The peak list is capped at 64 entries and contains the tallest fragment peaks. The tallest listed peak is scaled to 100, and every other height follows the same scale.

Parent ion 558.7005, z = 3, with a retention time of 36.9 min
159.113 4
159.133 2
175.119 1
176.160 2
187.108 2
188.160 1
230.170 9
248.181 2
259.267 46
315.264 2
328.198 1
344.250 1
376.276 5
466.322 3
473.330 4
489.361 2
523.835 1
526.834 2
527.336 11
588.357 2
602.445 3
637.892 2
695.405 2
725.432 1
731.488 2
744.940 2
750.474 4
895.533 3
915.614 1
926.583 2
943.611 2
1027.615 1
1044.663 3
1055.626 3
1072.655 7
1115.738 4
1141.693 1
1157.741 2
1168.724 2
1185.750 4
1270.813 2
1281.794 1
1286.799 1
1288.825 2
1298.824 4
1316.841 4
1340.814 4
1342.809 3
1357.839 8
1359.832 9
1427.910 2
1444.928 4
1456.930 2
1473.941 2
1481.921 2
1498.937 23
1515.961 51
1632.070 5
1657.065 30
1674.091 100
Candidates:
1. [TMT6plex]-RK[TMT6plex]AEELIK[TMT6plex] (strong, 90%)
Modified residues: a TMT 6/10/11-plex tag on the N-terminus, a TMT 6/10/11-plex tag on K2 and a TMT 6/10/11-plex tag on K8; Chemical formula: C67[13C]12H139N16[15N]3O19; Calculated monoisotopic mass: 1673.0808 Da; Error: -0.7 ppm; Matched intensity: 36%; Cleavages seen: 5 of 7; Source protein: Ribosomal large subunit pseudouridine synthase B (rluB, P35159); Position in protein: 17-24; Species: Bacillus subtilis; Residues the ladder does not order: K2-E4
Assigned peaks: 230.170 cleaved tag, 376.276 y1, 489.361 y2, 602.445 y3, 731.488 y4, 915.614 a4, 926.583 b4-NH3, 943.611 b4, 1044.663 a5, 1055.626 b5-NH3, 1072.655 b5, 1270.813 y7-H2O, 1281.794 b7-NH3, 1288.825 y7, 1298.824 b7, 1674.091 precursor

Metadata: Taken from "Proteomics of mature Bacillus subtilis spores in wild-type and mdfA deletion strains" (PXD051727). The sample was obtained from Bacillus subtilis PY79. Experimental condition: strain: PY79; material: mature spores; extract: high pH reversed-phase peptide fraction; fraction: 5. enzyme=trypsin. Measured on Orbitrap Fusion.